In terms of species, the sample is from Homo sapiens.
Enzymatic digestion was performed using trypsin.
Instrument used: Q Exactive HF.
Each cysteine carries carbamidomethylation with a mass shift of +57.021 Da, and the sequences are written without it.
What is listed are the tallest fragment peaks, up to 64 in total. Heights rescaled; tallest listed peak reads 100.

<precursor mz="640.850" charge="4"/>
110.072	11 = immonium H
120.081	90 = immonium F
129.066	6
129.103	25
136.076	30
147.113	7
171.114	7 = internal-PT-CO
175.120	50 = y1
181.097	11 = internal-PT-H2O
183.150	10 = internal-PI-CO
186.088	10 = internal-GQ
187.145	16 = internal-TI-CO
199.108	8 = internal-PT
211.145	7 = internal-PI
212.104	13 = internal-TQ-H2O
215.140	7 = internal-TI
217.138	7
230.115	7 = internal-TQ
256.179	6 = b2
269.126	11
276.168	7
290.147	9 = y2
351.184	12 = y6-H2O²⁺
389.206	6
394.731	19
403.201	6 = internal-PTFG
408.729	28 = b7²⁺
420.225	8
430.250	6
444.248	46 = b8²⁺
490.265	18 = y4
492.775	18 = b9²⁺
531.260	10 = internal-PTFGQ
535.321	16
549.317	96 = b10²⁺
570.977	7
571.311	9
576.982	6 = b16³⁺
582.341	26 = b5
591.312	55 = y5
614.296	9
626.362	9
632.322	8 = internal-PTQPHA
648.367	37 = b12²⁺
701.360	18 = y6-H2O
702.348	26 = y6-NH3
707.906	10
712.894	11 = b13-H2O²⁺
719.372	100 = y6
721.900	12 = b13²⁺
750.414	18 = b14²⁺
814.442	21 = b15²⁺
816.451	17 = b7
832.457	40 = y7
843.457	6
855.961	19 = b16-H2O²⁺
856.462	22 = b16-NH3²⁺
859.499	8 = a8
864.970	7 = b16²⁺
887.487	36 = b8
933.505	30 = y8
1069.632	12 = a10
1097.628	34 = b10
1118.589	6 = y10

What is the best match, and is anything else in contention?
{"RVPTQPHAPIPTFGQTIQTTVDR": "99%"}